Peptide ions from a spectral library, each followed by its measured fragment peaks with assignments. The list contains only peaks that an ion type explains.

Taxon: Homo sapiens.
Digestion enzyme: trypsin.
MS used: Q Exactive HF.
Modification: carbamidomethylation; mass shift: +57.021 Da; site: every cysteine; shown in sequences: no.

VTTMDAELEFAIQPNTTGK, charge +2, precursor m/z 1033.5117
129.103 -- 4 (y1-H2O);
173.129 -- 4 (a2);
183.113 -- 6 (b2-H2O);
185.093 -- 3 (TT-H2O internal);
187.073 -- 3 (DA internal);
201.088 -- 2 (AE internal);
201.124 -- 5 (b2);
203.104 -- 3 (TT internal);
204.134 -- 8 (y2);
205.101 -- 3 (TM-CO internal);
212.103 -- 4 (PN internal);
233.096 -- 3 (TM internal);
243.134 -- 3 (EL internal);
247.075 -- 8 (MD internal);
284.161 -- 20 (b3-H2O);
302.172 -- 4 (b3);
305.182 -- 10 (y3);
313.150 -- 5 (PNT internal);
318.112 -- 10 (MDA internal);
348.120 -- 9 (TMD internal);
406.230 -- 9 (y4);
414.197 -- 3 (PNTT internal);
419.160 -- 3 (TMDA internal);
429.200 -- 3 (DAEL internal);
447.156 -- 4 (MDAE internal);
449.169 -- 6 (TTMD internal);
461.241 -- 3 (LEFA internal);
599.320 -- 9 (y6-H2O);
600.303 -- 6 (y6-NH3);
601.265 -- 4 (b6-H2O);
617.326 -- 100 (y6);
727.377 -- 12 (y7-H2O);
728.360 -- 27 (y7-NH3);
730.306 -- 4 (b7-H2O);
745.387 -- 9 (y7);
748.321 -- 4 (b7);
858.468 -- 11 (y8);
861.408 -- 3 (b8);
929.505 -- 14 (y9);
990.437 -- 3 (b9);
1076.574 -- 14 (y10);
1205.620 -- 11 (y11);
1318.700 -- 7 (y12);
1447.744 -- 3 (y13);
1518.792 -- 3 (y14)
Assignment confidence: 99%

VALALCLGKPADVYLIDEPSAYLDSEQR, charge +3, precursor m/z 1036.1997
136.076 -- 34 (immonium Y);
171.113 -- 15 (b2);
175.117 -- 7 (y1);
185.128 -- 4 (AL internal);
186.124 -- 3 (GK internal);
227.175 -- 3 (LI internal);
229.118 -- 4 (ID internal);
238.118 -- 5 (PSA-H2O internal);
245.077 -- 3 (DE internal);
249.159 -- 4 (YL-CO internal);
256.131 -- 3 (PSA internal);
256.166 -- 3 (ALA internal);
277.155 -- 11 (YL internal);
284.124 -- 20 (PAD internal);
284.197 -- 16 (b3);
303.177 -- 22 (y2);
355.233 -- 17 (b4);
383.193 -- 5 (PADV internal);
468.318 -- 5 (b5);
519.253 -- 36 (y4);
583.278 -- 5 (y10²⁺);
605.340 -- 21 (b12²⁺);
628.348 -- 11 (b6);
634.278 -- 18 (y5);
654.869 -- 4 (b13²⁺);
655.371 -- 5 (b13²⁺ iso1);
659.334 -- 3 (PADVYL internal);
741.429 -- 6 (b7);
747.360 -- 13 (y6);
910.433 -- 20 (y7);
981.462 -- 13 (y8);
1068.489 -- 19 (y9);
1165.548 -- 100 (y10);
1209.654 -- 5 (b12);
1277.576 -- 5 (y11-NH3);
1294.580 -- 15 (y11);
1308.723 -- 13 (b13);
1409.601 -- 24 (y12);
1522.687 -- 5 (y13)
Assignment confidence: 99%